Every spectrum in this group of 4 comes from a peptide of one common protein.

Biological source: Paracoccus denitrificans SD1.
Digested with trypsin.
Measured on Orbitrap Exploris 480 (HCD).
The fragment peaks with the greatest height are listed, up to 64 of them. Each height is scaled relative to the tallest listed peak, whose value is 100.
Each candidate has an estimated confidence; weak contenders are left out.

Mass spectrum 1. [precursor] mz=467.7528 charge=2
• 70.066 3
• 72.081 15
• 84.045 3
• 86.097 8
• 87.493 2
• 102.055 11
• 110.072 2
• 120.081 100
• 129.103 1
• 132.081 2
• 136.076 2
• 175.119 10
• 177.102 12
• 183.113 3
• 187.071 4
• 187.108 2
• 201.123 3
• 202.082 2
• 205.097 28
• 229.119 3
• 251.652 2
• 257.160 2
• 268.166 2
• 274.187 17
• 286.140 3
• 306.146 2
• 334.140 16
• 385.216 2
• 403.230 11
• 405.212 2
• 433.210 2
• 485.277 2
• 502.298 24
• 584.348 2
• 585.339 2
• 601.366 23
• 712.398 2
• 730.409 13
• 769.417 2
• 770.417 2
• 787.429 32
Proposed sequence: FGEVVEVR 99%
Peak annotations:
• 70.066 3 = unassigned
• 72.081 15 = Imm-V
• 84.045 3 = Imm-E-H2O
• 86.097 8 = unassigned
• 87.493 2 = unassigned
• 102.055 11 = Imm-E
• 110.072 2 = unassigned
• 120.081 100 = Imm-F
• 129.103 1 = unassigned
• 132.081 2 = unassigned
• 136.076 2 = unassigned
• 175.119 10 = y1+
• 177.102 12 = a2+
• 183.113 3 = unassigned
• 187.071 4 = internal GE
• 187.108 2 = unassigned
• 201.123 3 = internal EV-CO
• 202.082 2 = unassigned
• 205.097 28 = b2+
• 229.119 3 = internal EV
• 251.652 2 = y4++
• 257.160 2 = y2-NH3+
• 268.166 2 = unassigned
• 274.187 17 = y2+
• 286.140 3 = internal GEV
• 306.146 2 = a3+
• 334.140 16 = b3+
• 385.216 2 = y3-H2O+
• 403.230 11 = y3+
• 405.212 2 = a4+
• 433.210 2 = b4+
• 485.277 2 = unassigned
• 502.298 24 = y4+
• 584.348 2 = unassigned
• 585.339 2 = unassigned
• 601.366 23 = y5+
• 712.398 2 = y6-H2O+
• 730.409 13 = y6+
• 769.417 2 = y7-H2O+
• 770.417 2 = unassigned
• 787.429 32 = y7+

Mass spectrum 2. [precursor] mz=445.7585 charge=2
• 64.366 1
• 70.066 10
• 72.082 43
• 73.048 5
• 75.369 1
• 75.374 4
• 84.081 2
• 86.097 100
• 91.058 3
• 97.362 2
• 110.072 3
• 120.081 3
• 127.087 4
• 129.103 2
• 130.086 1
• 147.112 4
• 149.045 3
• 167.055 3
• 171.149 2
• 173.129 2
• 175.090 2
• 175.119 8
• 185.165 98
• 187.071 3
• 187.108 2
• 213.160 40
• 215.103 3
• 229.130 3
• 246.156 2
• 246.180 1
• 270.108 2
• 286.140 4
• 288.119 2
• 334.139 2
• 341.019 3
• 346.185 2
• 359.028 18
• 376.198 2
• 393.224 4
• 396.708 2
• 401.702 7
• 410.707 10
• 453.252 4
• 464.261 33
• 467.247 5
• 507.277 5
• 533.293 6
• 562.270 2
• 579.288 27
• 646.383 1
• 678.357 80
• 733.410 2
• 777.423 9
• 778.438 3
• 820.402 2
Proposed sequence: LVVDAFAR 99%
Peak annotations:
• 64.366 1 = unassigned
• 70.066 10 = unassigned
• 72.082 43 = Imm-V
• 73.048 5 = unassigned
• 75.369 1 = unassigned
• 75.374 4 = unassigned
• 84.081 2 = unassigned
• 86.097 100 = Imm-L/I
• 91.058 3 = unassigned
• 97.362 2 = unassigned
• 110.072 3 = unassigned
• 120.081 3 = Imm-F
• 127.087 4 = unassigned
• 129.103 2 = unassigned
• 130.086 1 = unassigned
• 147.112 4 = unassigned
• 149.045 3 = unassigned
• 167.055 3 = unassigned
• 171.149 2 = unassigned
• 173.129 2 = unassigned
• 175.090 2 = unassigned
• 175.119 8 = y1+
• 185.165 98 = a2+
• 187.071 3 = internal DA
• 187.108 2 = internal VD-CO
• 213.160 40 = b2+
• 215.103 3 = internal VD
• 229.130 3 = y2-NH3+
• 246.156 2 = y2+
• 246.180 1 = unassigned
• 270.108 2 = unassigned
• 286.140 4 = internal VDA
• 288.119 2 = unassigned
• 334.139 2 = internal DAF
• 341.019 3 = unassigned
• 346.185 2 = unassigned
• 359.028 18 = unassigned
• 376.198 2 = y3-NH3+
• 393.224 4 = y3+
• 396.708 2 = unassigned
• 401.702 7 = unassigned
• 410.707 10 = unassigned
• 453.252 4 = unassigned
• 464.261 33 = y4+
• 467.247 5 = unassigned
• 507.277 5 = unassigned
• 533.293 6 = unassigned
• 562.270 2 = unassigned
• 579.288 27 = y5+
• 646.383 1 = unassigned
• 678.357 80 = y6+
• 733.410 2 = unassigned
• 777.423 9 = y7+
• 778.438 3 = unassigned
• 820.402 2 = unassigned

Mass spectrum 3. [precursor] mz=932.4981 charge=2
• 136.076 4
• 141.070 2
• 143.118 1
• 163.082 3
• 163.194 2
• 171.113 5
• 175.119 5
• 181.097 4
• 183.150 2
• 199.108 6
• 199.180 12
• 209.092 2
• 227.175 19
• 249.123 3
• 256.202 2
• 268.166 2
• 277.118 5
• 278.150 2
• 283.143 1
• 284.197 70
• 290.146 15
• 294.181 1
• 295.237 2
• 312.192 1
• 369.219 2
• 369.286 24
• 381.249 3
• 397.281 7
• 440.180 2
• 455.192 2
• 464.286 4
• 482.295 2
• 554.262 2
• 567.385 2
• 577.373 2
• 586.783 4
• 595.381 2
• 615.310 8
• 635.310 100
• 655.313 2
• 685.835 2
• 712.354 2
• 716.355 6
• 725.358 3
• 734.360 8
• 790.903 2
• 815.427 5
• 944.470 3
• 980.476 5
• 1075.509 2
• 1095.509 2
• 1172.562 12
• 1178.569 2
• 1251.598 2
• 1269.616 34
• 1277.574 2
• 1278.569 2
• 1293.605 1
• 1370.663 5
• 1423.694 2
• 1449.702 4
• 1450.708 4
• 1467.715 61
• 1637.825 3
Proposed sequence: ILGLPTPPMEVTPLDDR 99%
Peak annotations:
• 136.076 4 = unassigned
• 141.070 2 = unassigned
• 143.118 1 = internal LG-CO
• 163.082 3 = unassigned
• 163.194 2 = unassigned
• 171.113 5 = internal LG
• 175.119 5 = y1+
• 181.097 4 = internal PT-H2O
• 183.150 2 = unassigned
• 199.108 6 = internal PT
• 199.180 12 = a2+
• 209.092 2 = unassigned
• 227.175 19 = b2+
• 249.123 3 = unassigned
• 256.202 2 = a3+
• 268.166 2 = internal GLP
• 277.118 5 = unassigned
• 278.150 2 = unassigned
• 283.143 1 = unassigned
• 284.197 70 = b3+
• 290.146 15 = y2+
• 294.181 1 = internal LPT-H2O
• 295.237 2 = unassigned
• 312.192 1 = internal LPT
• 369.219 2 = unassigned
• 369.286 24 = a4+
• 381.249 3 = internal LGLP
• 397.281 7 = b4+
• 440.180 2 = unassigned
• 455.192 2 = internal PPME
• 464.286 4 = unassigned
• 482.295 2 = unassigned
• 554.262 2 = internal PPMEV
• 567.385 2 = a6+
• 577.373 2 = b6-H2O+
• 586.783 4 = y10++
• 595.381 2 = b6+
• 615.310 8 = y5+
• 635.310 100 = y11++
• 655.313 2 = internal PPMEVT
• 685.835 2 = y12++
• 712.354 2 = unassigned
• 716.355 6 = y6+
• 725.358 3 = y13-H2O++
• 734.360 8 = y13++
• 790.903 2 = y14++
• 815.427 5 = y7+
• 944.470 3 = y8+
• 980.476 5 = unassigned
• 1075.509 2 = y9+
• 1095.509 2 = unassigned
• 1172.562 12 = y10+
• 1178.569 2 = unassigned
• 1251.598 2 = y11-H2O+
• 1269.616 34 = y11+
• 1277.574 2 = unassigned
• 1278.569 2 = unassigned
• 1293.605 1 = unassigned
• 1370.663 5 = y12+
• 1423.694 2 = unassigned
• 1449.702 4 = y13-H2O+
• 1450.708 4 = y13-H2O+ M+1
• 1467.715 61 = y13+
• 1637.825 3 = y15+

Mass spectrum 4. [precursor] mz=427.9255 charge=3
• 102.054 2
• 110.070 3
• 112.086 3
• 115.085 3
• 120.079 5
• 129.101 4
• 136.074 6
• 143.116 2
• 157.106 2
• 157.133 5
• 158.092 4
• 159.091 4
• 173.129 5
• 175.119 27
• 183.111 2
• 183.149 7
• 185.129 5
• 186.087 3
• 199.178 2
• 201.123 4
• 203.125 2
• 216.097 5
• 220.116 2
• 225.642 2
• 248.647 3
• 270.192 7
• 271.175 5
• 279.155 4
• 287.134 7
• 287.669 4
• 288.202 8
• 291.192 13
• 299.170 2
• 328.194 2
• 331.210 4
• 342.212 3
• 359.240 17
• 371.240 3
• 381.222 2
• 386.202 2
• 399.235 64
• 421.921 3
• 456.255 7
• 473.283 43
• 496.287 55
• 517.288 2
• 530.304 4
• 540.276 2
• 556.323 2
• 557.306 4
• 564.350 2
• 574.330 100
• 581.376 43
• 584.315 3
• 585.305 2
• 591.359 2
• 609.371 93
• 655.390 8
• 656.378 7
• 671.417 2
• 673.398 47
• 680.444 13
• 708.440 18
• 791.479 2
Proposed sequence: RLEPIVTNAIR 99%
Peak annotations:
• 102.054 2 = Imm-E
• 110.070 3 = unassigned
• 112.086 3 = Imm-R-NH3
• 115.085 3 = unassigned
• 120.079 5 = unassigned
• 129.101 4 = unassigned
• 136.074 6 = unassigned
• 143.116 2 = unassigned
• 157.106 2 = y1-H2O+
• 157.133 5 = internal AI-CO
• 158.092 4 = y1-NH3+
• 159.091 4 = unassigned
• 173.129 5 = internal VT-CO
• 175.119 27 = y1+
• 183.111 2 = internal VT-H2O
• 183.149 7 = unassigned
• 185.129 5 = internal AI
• 186.087 3 = internal NA
• 199.178 2 = unassigned
• 201.123 4 = internal VT
• 203.125 2 = unassigned
• 216.097 5 = internal TN
• 220.116 2 = unassigned
• 225.642 2 = unassigned
• 248.647 3 = b4++
• 270.192 7 = b2+
• 271.175 5 = y2-NH3+
• 279.155 4 = y5-NH3++
• 287.134 7 = internal TNA
• 287.669 4 = y5++
• 288.202 8 = y2+
• 291.192 13 = unassigned
• 299.170 2 = internal NAI
• 328.194 2 = y6-H2O++
• 331.210 4 = unassigned
• 342.212 3 = y3-NH3+
• 359.240 17 = y3+
• 371.240 3 = a3+
• 381.222 2 = b3-H2O+
• 386.202 2 = internal VTNA
• 399.235 64 = b3+
• 421.921 3 = precursor-H2O+++
• 456.255 7 = y4-NH3+
• 473.283 43 = y4+
• 496.287 55 = b4+
• 517.288 2 = unassigned
• 530.304 4 = unassigned
• 540.276 2 = unassigned
• 556.323 2 = y5-H2O+
• 557.306 4 = y5-NH3+
• 564.350 2 = unassigned
• 574.330 100 = y5+
• 581.376 43 = a5+
• 584.315 3 = unassigned
• 585.305 2 = unassigned
• 591.359 2 = b5-H2O+
• 609.371 93 = b5+
• 655.390 8 = y6-H2O+
• 656.378 7 = y6-NH3+
• 671.417 2 = unassigned
• 673.398 47 = y6+
• 680.444 13 = a6+
• 708.440 18 = b6+
• 791.479 2 = b7-H2O+

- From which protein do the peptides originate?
  Protease FtsH subunit HflC (Pden_3671, A1B894).

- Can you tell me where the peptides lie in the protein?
  FGEVVEVR (38-45), ILGLPTPPMEVTPLDDR (67-83), LVVDAFAR (85-92), RLEPIVTNAIR (116-126).

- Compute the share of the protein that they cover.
  Covered residues: 44/369 (12%).